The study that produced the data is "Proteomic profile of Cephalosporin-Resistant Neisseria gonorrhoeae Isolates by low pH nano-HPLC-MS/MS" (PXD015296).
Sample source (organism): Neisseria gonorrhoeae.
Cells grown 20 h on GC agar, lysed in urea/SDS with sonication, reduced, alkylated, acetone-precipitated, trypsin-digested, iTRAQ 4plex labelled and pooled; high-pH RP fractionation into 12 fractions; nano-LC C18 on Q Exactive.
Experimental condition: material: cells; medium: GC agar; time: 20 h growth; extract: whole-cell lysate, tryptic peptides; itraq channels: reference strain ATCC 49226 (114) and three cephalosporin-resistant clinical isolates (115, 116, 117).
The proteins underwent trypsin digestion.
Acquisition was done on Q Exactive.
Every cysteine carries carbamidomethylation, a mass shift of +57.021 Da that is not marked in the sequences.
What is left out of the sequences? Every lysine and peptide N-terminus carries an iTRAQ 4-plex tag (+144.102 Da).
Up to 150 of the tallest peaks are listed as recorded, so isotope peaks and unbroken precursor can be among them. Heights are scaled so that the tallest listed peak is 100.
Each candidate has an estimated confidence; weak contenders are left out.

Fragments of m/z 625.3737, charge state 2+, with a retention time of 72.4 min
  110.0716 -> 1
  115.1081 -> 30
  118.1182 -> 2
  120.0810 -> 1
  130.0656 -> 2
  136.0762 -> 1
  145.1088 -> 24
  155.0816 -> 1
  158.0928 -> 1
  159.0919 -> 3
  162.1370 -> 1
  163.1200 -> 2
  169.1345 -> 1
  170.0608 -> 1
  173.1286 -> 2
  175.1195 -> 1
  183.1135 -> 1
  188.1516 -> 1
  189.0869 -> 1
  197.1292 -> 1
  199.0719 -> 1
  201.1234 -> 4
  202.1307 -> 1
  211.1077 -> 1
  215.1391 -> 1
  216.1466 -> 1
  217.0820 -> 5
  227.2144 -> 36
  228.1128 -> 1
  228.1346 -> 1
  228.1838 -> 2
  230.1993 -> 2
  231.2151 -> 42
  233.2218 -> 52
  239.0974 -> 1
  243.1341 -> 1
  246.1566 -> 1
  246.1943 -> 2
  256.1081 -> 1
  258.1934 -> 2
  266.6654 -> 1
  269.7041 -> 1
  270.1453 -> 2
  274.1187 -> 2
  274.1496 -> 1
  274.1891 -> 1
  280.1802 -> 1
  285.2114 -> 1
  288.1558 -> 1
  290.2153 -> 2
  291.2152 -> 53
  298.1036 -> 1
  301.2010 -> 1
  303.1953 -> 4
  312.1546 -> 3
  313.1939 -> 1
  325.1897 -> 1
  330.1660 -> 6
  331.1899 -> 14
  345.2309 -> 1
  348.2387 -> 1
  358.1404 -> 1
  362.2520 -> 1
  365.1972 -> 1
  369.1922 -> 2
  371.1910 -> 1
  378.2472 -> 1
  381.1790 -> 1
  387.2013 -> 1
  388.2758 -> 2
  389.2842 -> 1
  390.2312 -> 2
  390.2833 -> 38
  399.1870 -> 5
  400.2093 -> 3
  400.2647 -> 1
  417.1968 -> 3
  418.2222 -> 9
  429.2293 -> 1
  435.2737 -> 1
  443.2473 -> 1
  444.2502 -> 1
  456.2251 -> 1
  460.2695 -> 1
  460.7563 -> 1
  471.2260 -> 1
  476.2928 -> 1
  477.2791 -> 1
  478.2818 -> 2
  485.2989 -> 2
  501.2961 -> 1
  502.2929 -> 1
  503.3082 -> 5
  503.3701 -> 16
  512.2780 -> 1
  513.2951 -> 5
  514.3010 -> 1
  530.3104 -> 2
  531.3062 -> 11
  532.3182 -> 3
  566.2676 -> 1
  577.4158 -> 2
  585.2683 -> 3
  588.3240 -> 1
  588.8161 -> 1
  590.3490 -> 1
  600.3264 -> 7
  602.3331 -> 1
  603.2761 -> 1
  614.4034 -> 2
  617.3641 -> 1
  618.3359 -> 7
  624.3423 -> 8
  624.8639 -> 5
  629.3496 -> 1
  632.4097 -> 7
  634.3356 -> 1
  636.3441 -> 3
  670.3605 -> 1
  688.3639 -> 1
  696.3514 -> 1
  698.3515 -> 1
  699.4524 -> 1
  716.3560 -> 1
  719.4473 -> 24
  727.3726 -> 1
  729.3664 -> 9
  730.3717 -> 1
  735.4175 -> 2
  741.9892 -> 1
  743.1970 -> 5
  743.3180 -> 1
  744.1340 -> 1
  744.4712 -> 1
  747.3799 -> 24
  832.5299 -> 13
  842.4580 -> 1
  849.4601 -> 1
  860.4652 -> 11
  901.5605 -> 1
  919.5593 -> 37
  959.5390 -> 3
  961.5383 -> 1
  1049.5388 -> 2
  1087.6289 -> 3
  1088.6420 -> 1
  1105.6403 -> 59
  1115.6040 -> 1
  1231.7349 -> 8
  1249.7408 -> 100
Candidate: WSLSEIVK 99%
PTMs: only the fixed ones | Formula: C53[13C]6H96N12[15N]2O15 | Calculated mass: 1248.7322 Da | Matched intensity: 61% | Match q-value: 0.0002 | Protein's organism: Neisseria gonorrhoeae | Order not fixed by the main ion series: none
Peak labels: y1 = 291.2152, y2 = 390.2833, y3 = 503.3701, y4 = 632.4097, y5 = 719.4473, y6 = 832.5299, y7 = 919.5593, b1 = 331.1899, b2 = 418.2222, b3 = 531.3062, b4 = 618.3359, b5 = 747.3799, b6 = 860.4652, b7 = 959.5390, y1-NH3 = 274.1891, y4-H2O = 614.4034, y7-H2O = 901.5605, b2-H2O = 400.2093, b3-H2O = 513.2951, b4-H2O = 600.3264, b5-H2O = 729.3664, b6-H2O = 842.4580, a1 = 303.1953, a2 = 390.2312, a3 = 503.3082, precursor = 1249.7408, internal-SL-CO = 173.1286, internal-SL-H2O = 183.1135, internal-SE-CO = 189.0869, internal-SE-H2O = 199.0719, internal-SL = 201.1234, internal-EI-CO = 215.1391, internal-SE = 217.0820, internal-EI = 243.1341, internal-SLS-H2O = 270.1453, internal-SLS = 288.1558, internal-LSE-H2O = 312.1546, internal-LSE = 330.1660, internal-SLSE = 417.1968, imm(W) = 159.0919, whole tag = 145.1088, tag reporter = 115.1081, b3-H2O 13C = 514.3010, b5-H2O 13C = 730.3717